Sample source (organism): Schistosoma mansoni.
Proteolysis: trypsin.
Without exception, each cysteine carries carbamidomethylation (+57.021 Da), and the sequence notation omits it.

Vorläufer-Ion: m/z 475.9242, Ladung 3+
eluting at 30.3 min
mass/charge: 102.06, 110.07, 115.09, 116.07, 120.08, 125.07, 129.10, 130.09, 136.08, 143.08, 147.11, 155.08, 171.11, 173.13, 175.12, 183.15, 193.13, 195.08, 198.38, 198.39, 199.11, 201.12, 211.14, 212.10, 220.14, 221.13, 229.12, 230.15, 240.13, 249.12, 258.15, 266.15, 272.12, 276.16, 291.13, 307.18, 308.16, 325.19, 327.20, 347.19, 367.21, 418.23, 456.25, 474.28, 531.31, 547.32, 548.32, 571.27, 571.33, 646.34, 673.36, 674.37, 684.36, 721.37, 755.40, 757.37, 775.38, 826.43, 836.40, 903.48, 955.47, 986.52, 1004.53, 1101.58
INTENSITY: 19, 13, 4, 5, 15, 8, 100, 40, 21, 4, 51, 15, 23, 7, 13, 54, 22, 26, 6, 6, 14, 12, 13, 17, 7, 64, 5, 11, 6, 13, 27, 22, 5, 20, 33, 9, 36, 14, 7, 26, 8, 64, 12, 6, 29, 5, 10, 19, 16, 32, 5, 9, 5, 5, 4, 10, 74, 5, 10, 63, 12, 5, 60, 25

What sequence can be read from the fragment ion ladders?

The precursor ion at m/z 475.9242 carries charge 3+, so its neutral mass is 1424.751 Da.

y series, read from the C-terminus, beginning at water plus a proton (19.018):
y1 147.11: +128.09 = K
y2 276.16: +129.05 = E
y3 347.19: +71.03 = A
y4 418.23: +71.04 = A
y5 531.31: +113.08 = L/I
y6 646.34: +115.03 = D
y7 775.38: +129.04 = E
y8 903.48: +128.10 = K
y9 1004.53: +101.05 = T
y10 1101.58: +97.05 = P
Last y ion to whole peptide (MH+): 324.18 = an unassigned stretch

b series, reading in from the N-terminus, initial value a proton (1.007):
b2 212.10: +211.09 = a gap that fits N + P (order open)
b3 325.19: +113.09 = L/I

Together the steps give <gap 211.09>LPTKEDLAAEK, with each open stretch written as its mass. I and L are not distinguished.

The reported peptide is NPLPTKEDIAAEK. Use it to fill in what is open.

211.09 Da is NP, whose residues add up to 211.096.
Calculated mass 1424.751 Da; observed 1424.751 Da.

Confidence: secure, 99%
Fragment assignments:
ion	m/z
y1	147.11
y2	276.16
y3	347.19
y4	418.23
y5	531.31
y6	646.34
y7	775.38
y8	903.48
y9	1004.53
y10	1101.58
b2	212.10
b3	325.19
y1-H2O	129.10
y1-NH3	130.09
y2-H2O	258.15
y7-H2O	757.37
y9-H2O	986.52
b2-NH3	195.08
b3-H2O	307.18
b3-NH3	308.16
internal AA-CO	115.09
internal AA	143.08
internal PT-CO	171.11
internal PL-CO	183.15
internal PT	199.11
internal DI-CO	201.12
internal PL	211.14
internal DI	229.12
internal TK	230.15
internal AAE	272.12
internal PTK	327.20
internal PTKE	456.25
internal PTKED	571.27
internal PTKEDI	684.36
imm E	102.06